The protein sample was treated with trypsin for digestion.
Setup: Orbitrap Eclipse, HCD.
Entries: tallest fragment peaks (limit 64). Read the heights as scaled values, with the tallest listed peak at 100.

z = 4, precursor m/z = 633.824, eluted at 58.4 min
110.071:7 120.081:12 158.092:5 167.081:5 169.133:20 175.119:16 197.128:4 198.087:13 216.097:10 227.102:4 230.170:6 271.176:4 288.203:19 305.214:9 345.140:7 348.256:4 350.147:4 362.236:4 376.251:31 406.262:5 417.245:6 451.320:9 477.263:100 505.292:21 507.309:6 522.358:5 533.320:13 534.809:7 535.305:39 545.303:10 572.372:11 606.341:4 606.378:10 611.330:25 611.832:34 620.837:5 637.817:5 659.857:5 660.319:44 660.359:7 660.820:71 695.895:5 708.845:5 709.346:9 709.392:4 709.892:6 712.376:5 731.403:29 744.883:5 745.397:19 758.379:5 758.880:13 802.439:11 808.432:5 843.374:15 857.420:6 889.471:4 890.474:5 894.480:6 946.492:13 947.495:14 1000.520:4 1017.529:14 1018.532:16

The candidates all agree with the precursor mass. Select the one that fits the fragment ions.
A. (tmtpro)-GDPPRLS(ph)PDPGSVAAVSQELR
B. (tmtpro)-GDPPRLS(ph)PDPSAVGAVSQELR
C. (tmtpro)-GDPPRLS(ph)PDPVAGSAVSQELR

C.

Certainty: 99%
Matched peaks: 158.092 is y1-NH3; 169.133 is int. PV-CO; 175.119 is y1; 197.128 is int. PV; 198.087 is int. SQ-H2O; 216.097 is int. SQ; 271.176 is y2-NH3; 288.203 is y2; 305.214 is cleaved tag; 345.140 is int. SQE; 362.236 is b1; 417.245 is y3; 477.263 is b2; 505.292 is b7-H3PO4^2; 545.303 is y4; 611.330 is b9-H3PO4^2; 611.832 is b9-H3PO4^2 M+1; 659.857 is b10-H3PO4^2; 660.319 is b9^2; 660.359 is b10-H3PO4^2 M+1; 708.845 is b10^2; 709.392 is b11-H3PO4^2; 709.892 is b11-H3PO4^2 M+1; 731.403 is y6; 758.379 is b11^2; 802.439 is y7; 889.471 is y8; 946.492 is y9; 947.495 is y9 M+1; 1017.529 is y10; 1018.532 is y10 M+1